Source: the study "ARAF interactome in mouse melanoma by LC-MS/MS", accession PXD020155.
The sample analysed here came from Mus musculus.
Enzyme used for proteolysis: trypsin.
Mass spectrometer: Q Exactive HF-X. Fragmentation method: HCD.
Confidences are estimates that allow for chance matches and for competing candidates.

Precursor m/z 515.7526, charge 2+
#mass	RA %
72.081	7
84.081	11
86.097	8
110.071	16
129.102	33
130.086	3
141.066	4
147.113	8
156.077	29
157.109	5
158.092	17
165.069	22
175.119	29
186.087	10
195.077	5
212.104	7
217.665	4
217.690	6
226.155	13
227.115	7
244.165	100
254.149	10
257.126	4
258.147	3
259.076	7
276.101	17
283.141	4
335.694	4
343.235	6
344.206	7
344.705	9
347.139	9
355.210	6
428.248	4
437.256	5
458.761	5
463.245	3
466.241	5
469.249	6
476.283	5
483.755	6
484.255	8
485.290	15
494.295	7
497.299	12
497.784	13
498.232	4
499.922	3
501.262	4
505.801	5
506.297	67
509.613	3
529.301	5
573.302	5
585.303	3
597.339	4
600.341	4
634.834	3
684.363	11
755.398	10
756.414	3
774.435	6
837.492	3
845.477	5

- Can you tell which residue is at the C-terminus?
  Histidine, i.e. H.

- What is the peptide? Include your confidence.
  M(+15.99)QASIEKAH, confident

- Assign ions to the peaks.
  [(156.077, "y1"), (276.101, "b2"), (110.071, "imm H"), (84.081, "imm K-NH3"), (684.363, "y6"), (755.398, "y7"), (347.139, "b3"), (484.255, "y4"), (86.097, "imm L/I"), (212.104, "b2-CH4SO"), (227.115, "y2"), (259.076, "b2-NH3"), (355.210, "y3"), (483.755, "precursor-CH4SO^2"), (466.241, "y4-H2O"), (597.339, "y5"), (283.141, "b3-CH4SO")]